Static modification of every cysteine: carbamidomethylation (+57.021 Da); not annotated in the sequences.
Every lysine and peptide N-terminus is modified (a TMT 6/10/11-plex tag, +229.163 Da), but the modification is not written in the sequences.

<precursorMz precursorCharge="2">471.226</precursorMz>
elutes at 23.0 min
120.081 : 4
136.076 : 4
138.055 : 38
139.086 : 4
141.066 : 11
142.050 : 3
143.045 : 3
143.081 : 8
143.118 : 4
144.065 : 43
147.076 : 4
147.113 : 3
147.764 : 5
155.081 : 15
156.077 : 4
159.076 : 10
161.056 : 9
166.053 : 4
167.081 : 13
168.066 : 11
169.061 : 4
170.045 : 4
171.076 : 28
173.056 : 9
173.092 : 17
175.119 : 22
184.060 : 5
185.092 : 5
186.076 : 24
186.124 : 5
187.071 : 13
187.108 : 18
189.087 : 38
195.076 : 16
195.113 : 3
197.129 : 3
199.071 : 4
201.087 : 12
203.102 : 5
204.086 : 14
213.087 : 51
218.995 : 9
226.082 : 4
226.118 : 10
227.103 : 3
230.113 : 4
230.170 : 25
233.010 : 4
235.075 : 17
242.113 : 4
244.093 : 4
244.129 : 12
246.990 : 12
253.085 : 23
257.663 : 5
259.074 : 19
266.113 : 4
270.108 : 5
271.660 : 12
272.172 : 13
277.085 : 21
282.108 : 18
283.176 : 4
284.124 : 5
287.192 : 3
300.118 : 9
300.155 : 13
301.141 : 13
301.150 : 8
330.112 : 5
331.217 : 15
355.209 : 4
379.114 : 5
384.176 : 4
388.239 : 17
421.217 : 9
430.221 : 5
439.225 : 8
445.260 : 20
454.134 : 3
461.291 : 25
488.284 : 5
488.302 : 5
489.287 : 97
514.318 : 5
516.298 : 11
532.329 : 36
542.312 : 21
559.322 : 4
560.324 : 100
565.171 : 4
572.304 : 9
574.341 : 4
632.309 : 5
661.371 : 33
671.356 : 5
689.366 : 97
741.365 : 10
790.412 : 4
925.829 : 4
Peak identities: 560.324 = b4, 689.366 = b5, 489.287 = b3, 189.087 = y2-CH4SO, 532.329 = a4, 661.371 = a5, 461.291 = a3, 230.170 = cleaved tag, 253.085 = y2, 542.312 = b4-H2O, 235.075 = y2-H2O, 388.239 = b2, 331.217 = b1, 439.225 = precursor-CH4SO++, 671.356 = b5-H2O, 230.113 = internal GTA
Best candidate: TGTAEM[Oxidation]S
Confidence: 0.95
Alternative assignments: none in contention
Modifications: oxidation on M6; Molecular formula: C34[13C]4H65N8[15N]O16S; Theoretical neutral mass: 940.4375 Da; Source protein: ATP synthase F(1) complex subunit alpha, mitochondrial (ATP5F1A, P25705); Position in protein: 46-52; Organism: Homo sapiens; Measured neutral mass: 940.437 Da; Termini: one end was not made by the enzyme; Residues whose order the peaks leave open: M6-S7

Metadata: The sample originates from Homo sapiens. Recorded for this sample: run type: fraction series; strain: HaCaT; material: keratinocyte cell line; extract: Jacalin lectin enriched desialylated O-glycopeptides; method: TMT10plex, Orbitrap Fusion, HCD/ETD; mixed conditions: wild type, GALNT1 knockout, GALNT2 knockout, GALNT3 knockout (three clones each); fraction: high pH wash. Protease for the digest: trypsin.